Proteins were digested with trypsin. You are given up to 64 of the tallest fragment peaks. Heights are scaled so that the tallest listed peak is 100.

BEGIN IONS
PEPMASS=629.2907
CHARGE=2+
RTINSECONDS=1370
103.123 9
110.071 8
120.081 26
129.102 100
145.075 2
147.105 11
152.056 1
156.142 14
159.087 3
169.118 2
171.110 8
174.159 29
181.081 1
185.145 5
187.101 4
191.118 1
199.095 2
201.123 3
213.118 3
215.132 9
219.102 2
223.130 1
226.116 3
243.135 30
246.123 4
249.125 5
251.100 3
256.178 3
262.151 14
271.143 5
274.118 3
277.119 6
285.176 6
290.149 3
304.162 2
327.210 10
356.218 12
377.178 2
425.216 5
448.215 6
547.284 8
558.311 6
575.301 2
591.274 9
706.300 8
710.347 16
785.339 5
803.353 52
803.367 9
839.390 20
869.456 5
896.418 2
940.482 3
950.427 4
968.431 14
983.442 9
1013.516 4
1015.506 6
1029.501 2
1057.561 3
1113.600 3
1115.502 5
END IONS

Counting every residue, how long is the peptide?
11 amino acid residues.

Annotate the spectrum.
120.081: imm. F, 839.390: y7, 710.347: y6, 262.151: y2, 968.431: y8, 547.284: y5, 448.215: y4, 1115.502: y9, 950.427: y8-H2O, 290.149: b3, 377.178: y3

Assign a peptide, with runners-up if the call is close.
{"AAFEEYVADSR": "99%"}